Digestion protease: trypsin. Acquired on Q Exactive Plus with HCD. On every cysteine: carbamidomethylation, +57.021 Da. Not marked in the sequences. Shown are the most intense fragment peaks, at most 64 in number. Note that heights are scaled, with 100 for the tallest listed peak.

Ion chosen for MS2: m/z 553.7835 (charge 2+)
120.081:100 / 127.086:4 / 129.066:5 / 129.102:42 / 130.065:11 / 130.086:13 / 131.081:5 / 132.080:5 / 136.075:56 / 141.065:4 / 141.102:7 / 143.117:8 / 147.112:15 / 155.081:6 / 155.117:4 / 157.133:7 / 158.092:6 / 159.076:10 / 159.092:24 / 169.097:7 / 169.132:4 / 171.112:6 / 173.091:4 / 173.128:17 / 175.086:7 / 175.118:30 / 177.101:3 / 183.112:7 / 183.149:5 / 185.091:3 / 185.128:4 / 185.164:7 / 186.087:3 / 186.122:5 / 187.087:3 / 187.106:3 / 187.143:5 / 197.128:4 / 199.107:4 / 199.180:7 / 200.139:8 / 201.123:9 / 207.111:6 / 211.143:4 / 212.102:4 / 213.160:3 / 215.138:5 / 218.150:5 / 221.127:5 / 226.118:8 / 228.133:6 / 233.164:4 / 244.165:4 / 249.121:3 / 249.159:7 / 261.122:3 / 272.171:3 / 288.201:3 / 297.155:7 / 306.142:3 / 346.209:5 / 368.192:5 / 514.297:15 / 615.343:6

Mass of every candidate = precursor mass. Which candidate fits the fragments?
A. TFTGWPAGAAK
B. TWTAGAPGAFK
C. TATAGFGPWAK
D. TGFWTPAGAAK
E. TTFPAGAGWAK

TGFWTPAGAAK (D). Matched b and y ions per candidate: 5 for A, 1 for B, 3 for C, 7 for D and 2 for E.

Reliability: 99%
Fragment matches: 120.081 is Imm-F, 129.102 is y1-H2O, 130.086 is y1-NH3, 131.081 is a2, 141.065 is b2-H2O, 147.112 is y1, 159.076 is b2, 159.092 is Imm-W, 200.139 is y2-H2O, 201.123 is y2-NH3, 218.150 is y2, 226.118 is int(PAG), 297.155 is int(PAGA), 306.142 is b3, 346.209 is y4, 368.192 is int(PAGAA), 514.297 is y6, 615.343 is y7